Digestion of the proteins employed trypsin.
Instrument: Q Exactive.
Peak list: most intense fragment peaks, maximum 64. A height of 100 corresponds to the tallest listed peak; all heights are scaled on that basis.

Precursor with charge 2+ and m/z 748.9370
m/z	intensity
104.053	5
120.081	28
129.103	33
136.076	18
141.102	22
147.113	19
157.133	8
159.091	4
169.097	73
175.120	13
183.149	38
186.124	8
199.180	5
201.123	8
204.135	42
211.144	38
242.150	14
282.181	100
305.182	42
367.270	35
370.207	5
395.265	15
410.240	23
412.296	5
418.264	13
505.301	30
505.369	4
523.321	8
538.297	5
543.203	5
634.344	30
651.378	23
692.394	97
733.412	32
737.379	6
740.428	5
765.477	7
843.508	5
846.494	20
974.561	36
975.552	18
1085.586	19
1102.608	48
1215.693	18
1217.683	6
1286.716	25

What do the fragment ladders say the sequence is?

The neutral mass calculated from the precursor m/z 748.9370 and charge 2+ is 1495.859 Da.

y series, C-terminal residue first, counted from water plus a proton (19.018):
y1 147.113: +128.095 = K
y2 204.135: +57.022 = G
y3 305.182: +101.047 = T
y4 418.264: +113.082 = L/I
y5 505.301: +87.037 = S
y6 634.344: +129.043 = E
y7 733.412: +99.068 = V
y8 846.494: +113.082 = L/I
y9 974.561: +128.067 = Q
y10 1102.608: +128.047 = Q
y11 1215.693: +113.085 = L/I
y12 1286.716: +71.023 = A
From: last y ion; to: whole peptide (MH+); difference: 210.15 = a gap that could be L/I + P

From the N-terminus, the b series, with one proton (1.007) as its origin:
b2 211.144: +210.137 = a gap that could be L/I + P
b3 282.181: +71.037 = A
b4 395.265: +113.084 = L/I
b5 523.321: +128.056 = Q
b6 651.378: +128.057 = Q

What the steps support is <210.137>ALQQLVESLTGK; they leave the rest open. Leu and Ile weigh the same, so both are written L.

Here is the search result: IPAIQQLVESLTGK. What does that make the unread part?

IP accounts for the 210.137 gap (calc. 210.137).
Peptide mass: 1495.861 Da (calculated).

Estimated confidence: firm, 99%
Peak annotations: y1 147.113, y2 204.135, y3 305.182, y4 418.264, y5 505.301, y6 634.344, y7 733.412, y8 846.494, y9 974.561, y10 1102.608, y11 1215.693, y12 1286.716, y13²⁺ 692.394, b2 211.144, b3 282.181, b4 395.265, b5 523.321, b6 651.378, y1-H2O 129.103, y2-H2O 186.124, y10-NH3 1085.586, b9-NH3 975.552, a2 183.149, a4 367.270, precursor-NH3²⁺ 740.428, internal PA-CO 141.102, internal PA 169.097, internal SL 201.123, internal IQ 242.150, internal IQQ 370.207, internal PAIQ 410.240, internal PAIQQ 538.297